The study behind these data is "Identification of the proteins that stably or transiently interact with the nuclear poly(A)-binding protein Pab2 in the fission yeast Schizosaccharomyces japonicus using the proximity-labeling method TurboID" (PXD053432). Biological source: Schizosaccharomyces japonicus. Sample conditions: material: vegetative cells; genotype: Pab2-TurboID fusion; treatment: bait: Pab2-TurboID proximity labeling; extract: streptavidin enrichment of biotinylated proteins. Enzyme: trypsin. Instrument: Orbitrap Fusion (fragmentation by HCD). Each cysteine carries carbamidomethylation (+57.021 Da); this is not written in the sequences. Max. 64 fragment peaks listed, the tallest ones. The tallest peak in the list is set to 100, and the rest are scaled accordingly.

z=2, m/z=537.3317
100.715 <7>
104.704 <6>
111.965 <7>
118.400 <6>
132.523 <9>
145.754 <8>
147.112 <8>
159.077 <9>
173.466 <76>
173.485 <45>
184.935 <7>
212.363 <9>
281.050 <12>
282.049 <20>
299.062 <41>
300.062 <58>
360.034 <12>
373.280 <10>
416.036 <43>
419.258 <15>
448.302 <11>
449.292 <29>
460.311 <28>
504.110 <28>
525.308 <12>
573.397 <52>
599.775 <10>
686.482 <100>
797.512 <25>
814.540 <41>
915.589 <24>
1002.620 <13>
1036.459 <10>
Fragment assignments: 147.112 (y(1) +K); 373.280 (y(3) +LL); 460.311 (y(4) +S); 573.397 (y(5) +L); 686.482 (y(6) +L); 814.540 (y(7) +Q); 915.589 (y(8) +T); 1002.620 (y(9) +S); 159.077 (b(2) +AS); 797.512 (y(7)-NH3); 449.292 (y(8)-H2O 2+)
Best candidate: ASTQLLSLLK, secure
Modified residues: none
Theoretical neutral mass: 1072.6492 Da
Explained intensity: 43%
Species: Schizosaccharomyces japonicus
Order taken from the database: none